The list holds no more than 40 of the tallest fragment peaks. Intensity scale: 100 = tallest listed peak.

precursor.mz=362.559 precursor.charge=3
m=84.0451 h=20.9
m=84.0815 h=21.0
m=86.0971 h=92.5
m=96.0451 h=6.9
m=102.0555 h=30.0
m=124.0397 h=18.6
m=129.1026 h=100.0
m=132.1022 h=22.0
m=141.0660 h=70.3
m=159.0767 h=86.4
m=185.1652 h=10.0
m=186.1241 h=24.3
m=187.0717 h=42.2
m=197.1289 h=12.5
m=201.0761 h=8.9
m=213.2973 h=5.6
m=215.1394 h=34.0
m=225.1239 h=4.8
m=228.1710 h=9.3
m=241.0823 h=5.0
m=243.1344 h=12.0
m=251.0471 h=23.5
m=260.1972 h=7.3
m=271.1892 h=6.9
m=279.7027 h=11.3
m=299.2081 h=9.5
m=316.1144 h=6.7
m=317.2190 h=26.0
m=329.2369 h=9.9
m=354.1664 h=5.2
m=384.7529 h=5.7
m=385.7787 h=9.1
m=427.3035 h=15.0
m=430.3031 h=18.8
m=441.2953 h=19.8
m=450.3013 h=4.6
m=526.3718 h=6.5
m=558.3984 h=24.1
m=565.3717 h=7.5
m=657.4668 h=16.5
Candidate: GEELVKIGKL
Confidence in the match: 99%
PTMs: none; Elemental formula: C49H88N12O15; Bond coverage: 8 of 9; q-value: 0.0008; Protein: Kinesin-like protein KIF11 (KIF11, P52732); Location: 252-261; Organism: Homo sapiens; Measured neutral mass: 1084.655 Da; Residues whose order the peaks leave open: G1-E2
Assigned peaks: y1 (132.1022), y2 (260.1972), y3 (317.2190), y4 (430.3031), y5 (558.3984), y5(2+) (279.7027), y6 (657.4668), y6(2+) (329.2369), y7(2+) (385.7787), y8(2+) (450.3013), b2 (187.0717), b3 (316.1144), y3-H2O (299.2081), y5-NH3(2+) (271.1892), y8-H2O(2+) (441.2953), a2 (159.0767), int GK (186.1241), int EL-CO (215.1394), int EL-H2O (225.1239), int VK (228.1710), int EL (243.1344), int KIGK (427.3035), Imm-E-H2O (84.0451), Imm-K-NH3 (84.0815), Imm-L/I (86.0971), Imm-E (102.0555)

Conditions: The analysed material came from Homo sapiens. The spectra come from peptides that were not subjected to protease digestion. The spectra come from Q Exactive HF, and fragmentation was by HCD.